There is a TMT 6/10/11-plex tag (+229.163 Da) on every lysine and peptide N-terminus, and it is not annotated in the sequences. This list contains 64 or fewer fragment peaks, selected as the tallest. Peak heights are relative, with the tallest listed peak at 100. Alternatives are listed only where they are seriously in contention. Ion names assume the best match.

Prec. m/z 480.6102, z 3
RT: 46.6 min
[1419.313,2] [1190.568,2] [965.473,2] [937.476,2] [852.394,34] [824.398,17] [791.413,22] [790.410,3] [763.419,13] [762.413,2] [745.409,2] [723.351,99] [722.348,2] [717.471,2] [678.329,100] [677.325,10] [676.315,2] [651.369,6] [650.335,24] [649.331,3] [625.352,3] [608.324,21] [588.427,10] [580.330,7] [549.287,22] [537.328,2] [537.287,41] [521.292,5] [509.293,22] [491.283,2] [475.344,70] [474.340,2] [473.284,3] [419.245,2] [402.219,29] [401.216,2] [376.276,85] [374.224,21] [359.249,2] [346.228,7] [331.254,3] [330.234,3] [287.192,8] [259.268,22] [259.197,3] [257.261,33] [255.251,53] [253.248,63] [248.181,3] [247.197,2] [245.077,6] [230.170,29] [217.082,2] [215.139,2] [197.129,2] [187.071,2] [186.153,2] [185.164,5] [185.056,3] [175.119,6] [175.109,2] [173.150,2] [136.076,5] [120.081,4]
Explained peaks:
y1 +K	376.276
y2 +V	475.344
y3 +L	588.427
y4 +E	717.471
b1 +G	287.192
b2 +S	374.224
b3 +Y	537.287
b4 +A	608.324
b5 +D	723.351
b6 +E	852.394
b7 +L	965.473
y1-NH3	359.249
a1	259.197
a2	346.228
a3	509.293
a4	580.330
a6	824.398
int. AD	187.071
int. DE-CO	217.082
int. DE	245.077
imm Y	136.076
intact tag	230.170
Proposed peptide: GSYADELVK
Match probability: 99%
Lower-ranked matches: -
Calculated mass: 1438.8073 Da
Precursor mass error: +1.0 ppm
Cleavages seen: 8 of 8
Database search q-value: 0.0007
Observed mass: 1438.809 Da

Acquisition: This one is from Lathyrus oleraceus subsp. oleraceus. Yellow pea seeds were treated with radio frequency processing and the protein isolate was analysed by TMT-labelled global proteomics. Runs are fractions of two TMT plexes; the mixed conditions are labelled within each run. The sample: material: seed protein isolate. Cleaved with trypsin. The data come from Q Exactive.